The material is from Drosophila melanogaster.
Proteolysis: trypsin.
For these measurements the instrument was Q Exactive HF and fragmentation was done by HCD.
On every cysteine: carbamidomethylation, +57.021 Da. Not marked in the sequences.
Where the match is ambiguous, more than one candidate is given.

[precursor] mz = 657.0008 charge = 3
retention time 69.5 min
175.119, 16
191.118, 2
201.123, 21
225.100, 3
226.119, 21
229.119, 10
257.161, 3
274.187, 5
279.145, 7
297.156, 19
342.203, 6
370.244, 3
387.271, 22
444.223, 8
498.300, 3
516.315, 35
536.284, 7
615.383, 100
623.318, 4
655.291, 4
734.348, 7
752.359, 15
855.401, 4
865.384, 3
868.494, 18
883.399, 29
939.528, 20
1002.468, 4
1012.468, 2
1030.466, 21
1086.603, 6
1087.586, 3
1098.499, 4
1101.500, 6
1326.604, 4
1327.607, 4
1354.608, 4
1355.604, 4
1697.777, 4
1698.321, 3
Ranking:
- DLGIHSEMFAN[Ammonia-loss]GVVELVR (70%)
Precursor neutral mass: 1967.981 Da
Peaks accounted for:
175.119, 16 y1
191.118, 2 ?
201.123, 21 a2
225.100, 3 int. HS
226.119, 21 ?
229.119, 10 b2
257.161, 3 y2-NH3
274.187, 5 y2
279.145, 7 ?
297.156, 19 ?
342.203, 6 int. VEL
370.244, 3 y3-NH3
387.271, 22 y3
444.223, 8 ?
498.300, 3 y4-H2O
516.315, 35 y4
536.284, 7 b5
615.383, 100 y5
623.318, 4 b6
655.291, 4 ?
734.348, 7 b7-H2O
752.359, 15 b7
855.401, 4 a8
865.384, 3 b8-H2O
868.494, 18 y8
883.399, 29 b8
939.528, 20 y9
1002.468, 4 a9
1012.468, 2 b9-H2O
1030.466, 21 b9
1086.603, 6 y10
1087.586, 3 ?
1098.499, 4 ?
1101.500, 6 b10
1326.604, 4 ?
1327.607, 4 ?
1354.608, 4 b13
1355.604, 4 b13 M+1
1697.777, 4 ?
1698.321, 3 ?